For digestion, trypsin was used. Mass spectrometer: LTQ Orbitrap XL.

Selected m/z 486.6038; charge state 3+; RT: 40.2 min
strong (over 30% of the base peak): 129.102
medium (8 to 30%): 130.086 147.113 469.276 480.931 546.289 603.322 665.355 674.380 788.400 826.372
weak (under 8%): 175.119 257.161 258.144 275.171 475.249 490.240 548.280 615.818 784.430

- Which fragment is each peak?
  [(147.113, "y1+ +K"), (275.171, "y2+ +Q"), (475.249, "y4+ +AE"), (546.289, "y5+ +A"), (674.380, "y6+ +K"), (615.818, "y11++"), (665.355, "y12++ +V"), (784.430, "b7+"), (129.102, "y1-H2O+"), (130.086, "y1-NH3+"), (257.161, "y2-H2O+"), (258.144, "y2-NH3+"), (480.931, "precursor-NH3+++")]

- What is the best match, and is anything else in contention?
  - KVEQEAVKAAEQK (0.99)

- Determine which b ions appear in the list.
  b7.

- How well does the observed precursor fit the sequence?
  The calculated m/z equals 486.6035; accordingly, the error equals +0.7 ppm.

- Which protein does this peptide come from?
  Colicin S4 and filamentous phage transport system (tolA, Q88NI6), residues 89 to 101.

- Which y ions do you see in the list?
  y1, y2, y4, y5, y6, y11 and y12.